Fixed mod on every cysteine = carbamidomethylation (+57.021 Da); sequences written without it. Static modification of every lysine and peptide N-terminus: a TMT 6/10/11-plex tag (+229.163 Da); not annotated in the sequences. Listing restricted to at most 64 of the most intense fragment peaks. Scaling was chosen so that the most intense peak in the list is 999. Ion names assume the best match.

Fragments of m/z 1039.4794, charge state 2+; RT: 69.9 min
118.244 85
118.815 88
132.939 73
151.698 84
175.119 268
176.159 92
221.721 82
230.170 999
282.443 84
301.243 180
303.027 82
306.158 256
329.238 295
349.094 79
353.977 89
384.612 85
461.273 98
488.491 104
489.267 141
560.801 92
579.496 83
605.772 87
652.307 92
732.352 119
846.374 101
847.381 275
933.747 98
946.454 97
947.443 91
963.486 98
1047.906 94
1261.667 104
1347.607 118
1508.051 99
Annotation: 175.119 = y1+, 230.170 = intact tag, 301.243 = a1+, 306.158 = y2+, 329.238 = b1+, 461.273 = a2+, 489.267 = b2+, 732.352 = b5+, 846.374 = y8+, 847.381 = b6+, 946.454 = b7+
Assignment: VCAGDDVQTGGPGAEEMR (strong, 90%)
Formula: C80[13C]4H137N24[15N]O32S2
Monoisotopic mass: 2076.9407 Da
Precursor error: +1.7 ppm
Share of listed intensity explained: 58%
Bond coverage: 8 of 17
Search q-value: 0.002
Source protein: DNA excision repair protein ERCC-5 (ERCC5, P28715)
Position in protein: 403-420
Taxon: Homo sapiens

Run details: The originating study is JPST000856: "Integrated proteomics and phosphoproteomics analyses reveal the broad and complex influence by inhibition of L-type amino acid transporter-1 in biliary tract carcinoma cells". Source species: Homo sapiens. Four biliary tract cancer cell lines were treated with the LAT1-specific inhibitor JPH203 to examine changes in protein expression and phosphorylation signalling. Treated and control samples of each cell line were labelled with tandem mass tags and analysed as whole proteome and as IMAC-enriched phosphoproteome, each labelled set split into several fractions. Proteolysis was carried out with trypsin. Mass spectrometer: Q Exactive.